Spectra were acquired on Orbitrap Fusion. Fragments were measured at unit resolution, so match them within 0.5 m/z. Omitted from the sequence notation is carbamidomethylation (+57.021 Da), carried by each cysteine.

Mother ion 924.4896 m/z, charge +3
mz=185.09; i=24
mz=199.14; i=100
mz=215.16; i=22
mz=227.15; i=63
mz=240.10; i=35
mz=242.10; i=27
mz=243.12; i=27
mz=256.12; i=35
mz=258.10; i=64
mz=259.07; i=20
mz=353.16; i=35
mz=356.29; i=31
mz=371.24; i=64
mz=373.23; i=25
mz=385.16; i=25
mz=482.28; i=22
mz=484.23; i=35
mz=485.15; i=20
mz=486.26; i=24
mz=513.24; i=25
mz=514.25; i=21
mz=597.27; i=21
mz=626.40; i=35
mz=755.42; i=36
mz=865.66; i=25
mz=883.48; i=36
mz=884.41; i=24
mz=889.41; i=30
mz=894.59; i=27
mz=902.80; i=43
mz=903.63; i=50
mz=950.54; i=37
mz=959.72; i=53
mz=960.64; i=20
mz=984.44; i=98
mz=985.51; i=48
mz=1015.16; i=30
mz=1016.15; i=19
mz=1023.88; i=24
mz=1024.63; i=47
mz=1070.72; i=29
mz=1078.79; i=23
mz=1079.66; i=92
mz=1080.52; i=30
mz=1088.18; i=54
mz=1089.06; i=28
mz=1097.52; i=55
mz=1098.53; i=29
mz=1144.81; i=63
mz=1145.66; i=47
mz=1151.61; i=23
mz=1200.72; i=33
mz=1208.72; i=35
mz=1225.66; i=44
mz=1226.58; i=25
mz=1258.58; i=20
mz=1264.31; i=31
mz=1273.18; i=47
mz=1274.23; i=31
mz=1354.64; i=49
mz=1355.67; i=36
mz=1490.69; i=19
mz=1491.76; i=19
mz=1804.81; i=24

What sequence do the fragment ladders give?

Precursor: m/z 924.4896; charge: 3+; neutral mass: 2770.447 Da.

We read the y series from the C-terminus, starting from water plus a proton (19.018):
y ion 185.09: +166.07 = a gap of unknown composition
y ion 256.12: +71.03 = A
y ion 385.16: +129.04 = E
y ion 513.24: +128.08 = K/Q
y ion 626.40: +113.16 = L/I
y ion 755.42: +129.02 = E
y ion 883.48: +128.06 = K/Q
y ion 984.44: +100.96 = T
y ion 1097.52: +113.08 = L/I
y ion 1225.66: +128.14 = K/Q
y ion 1354.64: +128.98 = E
y ion 1490.69: +136.05 = a gap of unknown composition
y ion 1804.81: +314.12 = perhaps K/Q + W (order unknown)
Last y ion to whole peptide (MH+): 966.64 = a gap of unknown composition

In the b series, reading runs from the N-terminus and begins at a proton (1.007):
b2 227.15: +226.14 = perhaps E + P, or L/I + L/I (order unknown)
b3 356.29: +129.14 = E
b4 484.23: +127.94 = K/Q
b5 597.27: +113.04 = L/I

Joining the ladders at b 597.27 and y 1804.81: 370.38 = a gap of unknown composition

Result: [226.14 Da]E(K/Q)L[370.38 Da][314.12 Da][136.05 Da]E(K/Q)LT(K/Q)EL(K/Q)EA[166.07 Da], incomplete where a mass is shown. Each L may be isoleucine.

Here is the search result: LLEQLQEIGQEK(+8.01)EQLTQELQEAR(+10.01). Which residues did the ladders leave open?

LL accounts for the 226.14 gap (calc. 226.168).
QEI accounts for the 370.38 gap (calc. 370.185).
GQE accounts for the 314.12 gap (calc. 314.123).
K(+8.01) accounts for the 136.05 gap (calc. 136.109).
R(+10.01) accounts for the 166.07 gap (calc. 166.109).
The whole peptide comes to 2770.447 Da, against 2770.447 measured.

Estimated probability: 99%
Fragment ions:
185.09	y1+
199.14	a2+
227.15	b2+
256.12	y2+
356.29	b3+
385.16	y3+
484.23	b4+
513.24	y4+
597.27	b5+
626.40	y5+
755.42	y6+
865.66	y14-H2O++
883.48	y7+
884.41	y7+ M+1
894.59	b15++
902.80	y15++
950.54	b8-NH3+ or y16-H2O++
959.72	y16++
984.44	y8+
985.51	y8+ M+1
1023.88	y17++
1088.18	y18++
1097.52	y9+
1098.53	y9+ M+1
1144.81	y19++
1208.72	y20++
1225.66	y10+
1226.58	y10+ M+1
1258.58	b21++
1273.18	y21++
1354.64	y11+
1355.67	y11+ M+1
1490.69	y12+
1491.76	y12+ M+1
1804.81	y15+